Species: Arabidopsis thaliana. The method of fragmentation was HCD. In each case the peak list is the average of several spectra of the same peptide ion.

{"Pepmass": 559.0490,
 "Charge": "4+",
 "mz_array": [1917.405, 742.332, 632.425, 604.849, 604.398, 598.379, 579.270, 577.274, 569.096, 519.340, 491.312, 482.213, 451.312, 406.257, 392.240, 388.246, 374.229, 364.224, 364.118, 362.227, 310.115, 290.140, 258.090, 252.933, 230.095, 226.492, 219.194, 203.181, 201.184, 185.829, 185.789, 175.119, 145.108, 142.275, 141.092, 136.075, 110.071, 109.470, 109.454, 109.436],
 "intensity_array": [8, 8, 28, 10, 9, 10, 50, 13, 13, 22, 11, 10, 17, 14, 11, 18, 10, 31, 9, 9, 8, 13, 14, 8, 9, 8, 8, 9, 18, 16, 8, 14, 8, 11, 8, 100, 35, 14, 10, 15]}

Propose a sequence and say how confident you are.
  (itraq8)-TILPLGHGDPSVYPC(cam)FR | 0.99

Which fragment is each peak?
110.071 is imm(H), 136.075 is imm(Y), 175.119 is y1, 230.095 is int PC(cam)-CO, 258.090 is int PC(cam), 290.140 is y4++, 310.115 is int HGD, 406.257 is b1, 482.213 is y3, 519.340 is b2, 577.274 is int PLGHGD, 579.270 is y4, 604.849 is b9++, 632.425 is b3, 742.332 is y5

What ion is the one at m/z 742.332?
The peak at m/z 742.332 comes from y5, that is, the last 5 residues (YPCFR), charge 1+.